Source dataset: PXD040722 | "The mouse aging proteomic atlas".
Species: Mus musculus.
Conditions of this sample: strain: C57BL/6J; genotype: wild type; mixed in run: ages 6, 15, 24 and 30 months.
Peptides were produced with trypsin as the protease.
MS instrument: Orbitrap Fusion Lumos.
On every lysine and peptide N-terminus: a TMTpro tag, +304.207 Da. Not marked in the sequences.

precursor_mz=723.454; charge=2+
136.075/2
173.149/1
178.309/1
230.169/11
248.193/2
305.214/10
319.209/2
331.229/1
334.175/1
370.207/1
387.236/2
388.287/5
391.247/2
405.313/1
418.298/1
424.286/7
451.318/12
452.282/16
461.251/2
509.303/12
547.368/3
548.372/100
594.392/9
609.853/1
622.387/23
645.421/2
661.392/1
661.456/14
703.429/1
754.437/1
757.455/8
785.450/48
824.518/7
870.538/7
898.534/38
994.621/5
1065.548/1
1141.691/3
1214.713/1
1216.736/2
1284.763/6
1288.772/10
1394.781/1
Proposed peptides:
1) FGLYLPK	0.99
Modified residues: only the fixed ones
Chemical formula: C59[13C]14H114N10[15N]4O15
Explained intensity: 83%
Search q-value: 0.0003
Source protein: Electrogenic aspartate/glutamate antiporter SLC25A12, mitochondrial (Slc25a12, Q8BH59)
Position in protein: 653-659
Organism: Mus musculus
Fragment annotation: 136.075 immonium Y; 305.214 whole tag; 334.175 internal-GLY; 424.286 a1; 451.318 y1; 452.282 b1; 509.303 b2; 548.372 y2; 594.392 a3; 622.387 b3; 661.456 y3; 757.455 a4; 785.450 b4; 824.518 y4; 870.538 a5; 898.534 b5; 994.621 y6